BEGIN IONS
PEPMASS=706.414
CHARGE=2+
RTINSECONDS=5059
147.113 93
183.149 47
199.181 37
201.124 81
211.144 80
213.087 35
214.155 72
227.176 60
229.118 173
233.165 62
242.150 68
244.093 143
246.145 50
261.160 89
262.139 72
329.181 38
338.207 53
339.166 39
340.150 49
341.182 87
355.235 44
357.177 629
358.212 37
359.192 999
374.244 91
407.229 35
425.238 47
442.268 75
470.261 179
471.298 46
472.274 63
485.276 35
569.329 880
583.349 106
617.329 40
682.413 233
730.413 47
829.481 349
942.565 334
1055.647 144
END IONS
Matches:
- LDQLLFIPLPDK	high, 99%
Elemental formula: C68H110N14O18
Calculated mass: 1410.8123 Da
Share of listed intensity explained: 96%
Cleavages seen: 10 of 11
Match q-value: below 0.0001
Measured neutral mass: 1410.813 Da
Residues the ladder does not order: L1-D2
Fragment matches:
147.113	y1
183.149	internal IP-CO
199.181	internal LL-CO
201.124	a2
211.144	internal IP
213.087	internal PD
214.155	internal QL-CO
227.176	internal LL
229.118	b2
233.165	internal LF-CO
242.150	internal QL
244.093	internal DQ
261.160	internal LF
262.139	y2
329.181	a3
339.166	b3-H2O
340.150	b3-NH3
341.182	y3-H2O
355.235	internal QLL
357.177	b3
358.212	internal FIP
359.192	y3
374.244	internal LLF
442.268	a4
470.261	b4
471.298	internal LFIP
472.274	y4
569.329	y5
583.349	b5
682.413	y6
730.413	b6
829.481	y7
942.565	y8
1055.647	y9

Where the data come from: Organism(s): Entamoeba histolytica HM-1:IMSS. Conditions of this sample: strain: HM-1:IMSS; material: trophozoites; genotype: HA-EhRacM overexpression; treatment: DSP crosslinking; medium: BIS medium; extract: anti-HA co-immunoprecipitation eluate. The digest was prepared with trypsin. Mass spectrometer used: Orbitrap Fusion Lumos.